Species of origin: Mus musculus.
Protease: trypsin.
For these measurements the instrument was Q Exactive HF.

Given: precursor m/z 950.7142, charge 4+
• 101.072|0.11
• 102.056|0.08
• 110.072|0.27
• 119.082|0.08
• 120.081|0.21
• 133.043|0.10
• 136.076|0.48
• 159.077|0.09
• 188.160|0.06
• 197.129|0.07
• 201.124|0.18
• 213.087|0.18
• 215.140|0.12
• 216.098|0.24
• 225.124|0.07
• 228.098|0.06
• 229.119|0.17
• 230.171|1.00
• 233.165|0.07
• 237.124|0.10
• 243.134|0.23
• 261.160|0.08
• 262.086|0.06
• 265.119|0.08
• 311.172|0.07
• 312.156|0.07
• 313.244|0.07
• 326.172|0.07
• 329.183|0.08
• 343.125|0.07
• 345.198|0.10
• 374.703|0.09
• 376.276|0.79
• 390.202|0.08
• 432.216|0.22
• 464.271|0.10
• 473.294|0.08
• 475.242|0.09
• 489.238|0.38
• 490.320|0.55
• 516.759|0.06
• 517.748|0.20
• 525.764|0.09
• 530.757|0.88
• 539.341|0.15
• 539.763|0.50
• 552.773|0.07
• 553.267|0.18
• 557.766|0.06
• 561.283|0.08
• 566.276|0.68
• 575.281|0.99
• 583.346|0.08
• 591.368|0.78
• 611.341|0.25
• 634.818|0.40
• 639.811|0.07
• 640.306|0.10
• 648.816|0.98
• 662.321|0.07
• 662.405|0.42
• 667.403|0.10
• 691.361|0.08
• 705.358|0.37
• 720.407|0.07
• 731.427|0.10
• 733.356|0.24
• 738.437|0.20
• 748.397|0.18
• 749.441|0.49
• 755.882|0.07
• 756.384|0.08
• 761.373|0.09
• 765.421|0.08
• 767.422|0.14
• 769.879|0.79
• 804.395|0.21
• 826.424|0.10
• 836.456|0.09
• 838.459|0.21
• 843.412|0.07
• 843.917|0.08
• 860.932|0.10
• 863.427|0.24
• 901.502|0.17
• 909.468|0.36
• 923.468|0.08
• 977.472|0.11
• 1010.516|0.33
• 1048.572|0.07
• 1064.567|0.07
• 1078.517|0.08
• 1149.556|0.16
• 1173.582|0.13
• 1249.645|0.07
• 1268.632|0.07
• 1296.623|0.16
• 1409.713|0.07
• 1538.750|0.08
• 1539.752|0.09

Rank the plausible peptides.
[TMT6plex]-FSFHDNTAFLEISQLEGTDSGTYTC[Carbamidomethyl]SATNK[TMT6plex]
Match confidence: 99%

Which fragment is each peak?
101.072 (immonium Q), 102.056 (immonium E), 110.072 (immonium H), 120.081 (immonium F), 133.043 (immonium C(cam)), 136.076 (immonium Y), 159.077 (internal GT), 201.124 (internal IS), 215.140 (internal LE-CO), 216.098 (internal NT), 225.124 (internal LE-H2O), 230.171 (intact tag), 233.165 (internal FL-CO), 237.124 (internal TY-CO), 243.134 (internal LE), 261.160 (internal FL), 262.086 (internal TC[Carbamidomethyl]), 265.119 (internal TY), 311.172 (internal ISQ-H2O), 329.183 (internal ISQ), 374.703 (b4++), 376.276 (y1+), 390.202 (internal FLE), 432.216 (b5++), 464.271 (b2+), 473.294 (y2-NH3+), 489.238 (b6++), 490.320 (y2+), 530.757 (b7-H2O++), 539.763 (b7++), 566.276 (b8-H2O++), 575.281 (b8++), 583.346 (a3+), 591.368 (y3+), 611.341 (b3+), 639.811 (b9-H2O++), 640.306 (b9-NH3++), 648.816 (b9++), 662.405 (y4+), 705.358 (b10++), 720.407 (a4+), 731.427 (y5-H2O+), 748.397 (b4+), 749.441 (y5+), 761.373 (b11-NH3++), 769.879 (b11++), 826.424 (b12++), 860.932 (b13-H2O++), 863.427 (b5+), 909.468 (y6+), 977.472 (b6+), 1010.516 (y7+), 1078.517 (b7+), 1149.556 (b8+), 1173.582 (y8+), 1268.632 (a9+), 1296.623 (b9+), 1409.713 (b10+), 1538.750 (b11+), 1539.752 (b11+ M+1)

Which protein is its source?
Titin (Ttn, A2ASS6), residues 5611 to 5640.

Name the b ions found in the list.
b2, b3, b4, b5, b6, b7, b8, b9, b10, b11 and b12.

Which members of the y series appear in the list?
y1, y2, y3, y4, y5, y6, y7 and y8.

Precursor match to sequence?
The deviation from the calculated m/z of 950.7095 is +4.9 ppm.